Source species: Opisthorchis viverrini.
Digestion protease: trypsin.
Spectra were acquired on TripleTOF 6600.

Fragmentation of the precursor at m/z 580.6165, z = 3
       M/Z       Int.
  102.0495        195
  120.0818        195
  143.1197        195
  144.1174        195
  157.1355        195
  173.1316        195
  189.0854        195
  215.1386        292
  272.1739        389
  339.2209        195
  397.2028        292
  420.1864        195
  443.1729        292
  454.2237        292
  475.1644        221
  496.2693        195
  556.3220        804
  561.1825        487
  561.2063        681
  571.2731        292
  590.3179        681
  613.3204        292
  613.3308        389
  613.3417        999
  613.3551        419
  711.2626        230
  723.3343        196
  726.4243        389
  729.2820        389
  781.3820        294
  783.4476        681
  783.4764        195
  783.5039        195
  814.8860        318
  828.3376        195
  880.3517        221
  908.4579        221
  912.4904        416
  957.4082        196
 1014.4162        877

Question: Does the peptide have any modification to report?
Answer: Yep: carbamidomethylation on C1.

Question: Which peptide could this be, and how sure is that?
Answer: C[Carbamidomethyl]DDAVPAVEGIGGQVPR
Posterior probability: 0.99

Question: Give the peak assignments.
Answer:
y2 272.1739
y5 556.3220
y6 613.3417
y7 726.4243
y8 783.4476
y9 912.4904
y12^2 590.3179
b5 561.2063
b7 729.2820
b9 957.4082
b10 1014.4162
b7-18 711.2626

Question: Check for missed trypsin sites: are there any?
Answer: Zero.

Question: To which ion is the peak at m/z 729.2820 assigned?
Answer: The peak at m/z 729.2820 is b7: the first 7 residues (CDDAVPA), charge 1+.